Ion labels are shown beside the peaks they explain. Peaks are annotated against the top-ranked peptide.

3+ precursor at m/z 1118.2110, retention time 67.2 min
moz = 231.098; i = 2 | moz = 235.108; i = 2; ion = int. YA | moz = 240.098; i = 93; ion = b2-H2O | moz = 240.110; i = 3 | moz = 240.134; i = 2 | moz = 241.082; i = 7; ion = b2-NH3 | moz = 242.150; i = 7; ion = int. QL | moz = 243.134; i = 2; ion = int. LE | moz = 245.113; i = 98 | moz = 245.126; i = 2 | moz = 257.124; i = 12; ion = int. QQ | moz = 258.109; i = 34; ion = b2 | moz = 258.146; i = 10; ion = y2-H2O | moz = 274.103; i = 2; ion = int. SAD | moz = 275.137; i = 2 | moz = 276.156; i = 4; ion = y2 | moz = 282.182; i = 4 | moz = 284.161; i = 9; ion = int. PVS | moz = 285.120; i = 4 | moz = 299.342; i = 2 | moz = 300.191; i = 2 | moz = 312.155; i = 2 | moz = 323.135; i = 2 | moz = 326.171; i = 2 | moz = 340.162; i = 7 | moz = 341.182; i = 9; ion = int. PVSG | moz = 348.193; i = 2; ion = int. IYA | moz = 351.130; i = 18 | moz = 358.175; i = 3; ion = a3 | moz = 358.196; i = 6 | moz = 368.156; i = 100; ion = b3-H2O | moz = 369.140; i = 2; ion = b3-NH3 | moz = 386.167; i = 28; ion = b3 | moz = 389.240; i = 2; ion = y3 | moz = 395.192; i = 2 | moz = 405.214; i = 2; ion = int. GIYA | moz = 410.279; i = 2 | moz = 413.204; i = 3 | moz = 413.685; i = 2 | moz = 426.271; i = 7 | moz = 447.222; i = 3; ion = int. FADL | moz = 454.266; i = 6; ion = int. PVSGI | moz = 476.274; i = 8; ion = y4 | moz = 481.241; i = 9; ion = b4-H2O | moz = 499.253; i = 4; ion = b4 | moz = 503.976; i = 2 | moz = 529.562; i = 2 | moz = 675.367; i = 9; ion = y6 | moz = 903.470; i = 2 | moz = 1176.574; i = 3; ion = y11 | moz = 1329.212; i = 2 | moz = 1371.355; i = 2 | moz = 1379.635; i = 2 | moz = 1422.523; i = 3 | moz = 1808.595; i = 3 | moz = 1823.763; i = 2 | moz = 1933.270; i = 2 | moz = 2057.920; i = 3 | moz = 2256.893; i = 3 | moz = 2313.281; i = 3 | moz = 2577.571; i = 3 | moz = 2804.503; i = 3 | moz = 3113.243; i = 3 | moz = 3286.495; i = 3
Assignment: EQQLPVSGIYAEFMHFADLSADLDAQSLEK
Estimated confidence: high
Other candidates: nothing close
Chemical formula: C149H226N36O50S | Precursor error: +4.2 ppm | Intensity explained: 63% | Cleavages seen: 8 of 29 | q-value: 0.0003 | Protein match: Phosphoribosylformylglycinamidine synthase (purL, A0AAW4AUM6) | Position in protein: 24-53 | Observed mass: 3351.611 Da | Order not fixed by the main ion series: E1-Q2, P5-L19, S20-D24, A25-Q26, E29-K30

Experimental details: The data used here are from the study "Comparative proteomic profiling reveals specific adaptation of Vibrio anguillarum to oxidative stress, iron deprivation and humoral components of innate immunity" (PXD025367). The sample originates from Vibrio anguillarum. Digestion enzyme: trypsin. Tandem mass spectra were obtained on Q Exactive by means of HCD fragmentation.